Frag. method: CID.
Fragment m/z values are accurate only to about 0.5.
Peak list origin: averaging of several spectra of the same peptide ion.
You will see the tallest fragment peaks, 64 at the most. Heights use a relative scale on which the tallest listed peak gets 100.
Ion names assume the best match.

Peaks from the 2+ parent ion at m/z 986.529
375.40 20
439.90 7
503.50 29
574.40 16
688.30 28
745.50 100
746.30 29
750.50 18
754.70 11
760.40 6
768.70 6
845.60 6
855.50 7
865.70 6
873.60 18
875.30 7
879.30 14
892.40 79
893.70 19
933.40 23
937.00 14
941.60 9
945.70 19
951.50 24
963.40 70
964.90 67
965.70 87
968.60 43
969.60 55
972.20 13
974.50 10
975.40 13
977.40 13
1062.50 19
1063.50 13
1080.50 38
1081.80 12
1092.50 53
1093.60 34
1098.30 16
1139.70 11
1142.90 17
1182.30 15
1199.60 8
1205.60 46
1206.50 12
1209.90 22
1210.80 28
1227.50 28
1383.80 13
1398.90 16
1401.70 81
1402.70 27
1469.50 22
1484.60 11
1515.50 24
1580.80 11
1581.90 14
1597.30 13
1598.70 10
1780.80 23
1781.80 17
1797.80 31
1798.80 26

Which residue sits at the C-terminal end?
Arginine [R].

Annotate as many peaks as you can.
[(574.40, "y5"), (688.30, "y6 +N"), (745.50, "y7 +G"), (892.40, "y8 +F"), (963.40, "y9 +A"), (1092.50, "y10 +E"), (1205.60, "y11 +L"), (1401.70, "y13 +PV"), (873.60, "y16^2+ +ETN"), (1080.50, "b10"), (1227.50, "b11 +F"), (1797.80, "b17"), (875.30, "y8-NH3"), (1598.70, "y15-H2O"), (1062.50, "b10-H2O"), (1580.80, "b15-NH3"), (1780.80, "b17-NH3"), (1199.60, "a11"), (977.40, "parent-H2O^2+"), (1093.60, "y10 13C"), (1206.50, "y11 13C"), (1402.70, "y13 13C"), (1781.80, "b17-NH3 13C"), (1798.80, "b17 13C")]

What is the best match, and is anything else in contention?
{"ILETNPVLEAFGNAQTVR": 0.99}